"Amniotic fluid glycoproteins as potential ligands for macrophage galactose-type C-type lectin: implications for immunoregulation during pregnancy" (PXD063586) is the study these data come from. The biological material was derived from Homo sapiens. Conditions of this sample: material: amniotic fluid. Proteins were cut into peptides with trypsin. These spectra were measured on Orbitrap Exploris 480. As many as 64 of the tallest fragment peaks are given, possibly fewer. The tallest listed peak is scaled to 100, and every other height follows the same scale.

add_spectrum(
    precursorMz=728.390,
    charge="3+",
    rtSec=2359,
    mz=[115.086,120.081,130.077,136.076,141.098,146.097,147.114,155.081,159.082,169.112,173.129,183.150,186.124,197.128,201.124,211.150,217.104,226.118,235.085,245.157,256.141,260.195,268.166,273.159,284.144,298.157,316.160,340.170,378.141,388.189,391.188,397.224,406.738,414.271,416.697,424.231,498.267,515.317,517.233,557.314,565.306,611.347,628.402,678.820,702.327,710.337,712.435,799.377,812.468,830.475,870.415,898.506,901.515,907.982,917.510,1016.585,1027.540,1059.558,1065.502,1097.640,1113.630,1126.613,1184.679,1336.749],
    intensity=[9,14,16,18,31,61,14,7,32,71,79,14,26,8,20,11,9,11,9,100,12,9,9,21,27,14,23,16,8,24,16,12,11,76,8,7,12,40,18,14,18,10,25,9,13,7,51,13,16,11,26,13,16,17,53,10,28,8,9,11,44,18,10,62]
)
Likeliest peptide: SLPAPWLSM[Oxidation]APVSW[Oxidation]ITPGLK
ID confidence: 75%
Next best: SLPAPW[Oxidation]LSMAPVSW[Oxidation]ITPGLK (10%)
Ions assigned (best match): a(2) (173.129) | y(4) (414.271) | y(8) (917.510) | y(10) (1113.630) | y(5) (515.317) | y(6) (628.402) | b(2) (201.124) | y(16)++ (907.982) | y(7)-H2O (812.468) | y(10)++ (557.314) | y(1) (147.114) | int. PWLSM[Oxidation]A (702.327) | int. PWL (397.224) | y(7) (830.475) | y(7)-H2O++ (406.738) | y(11) (1184.679) | y(9) (1016.585) | int. APV (268.166) | y(2) (260.195)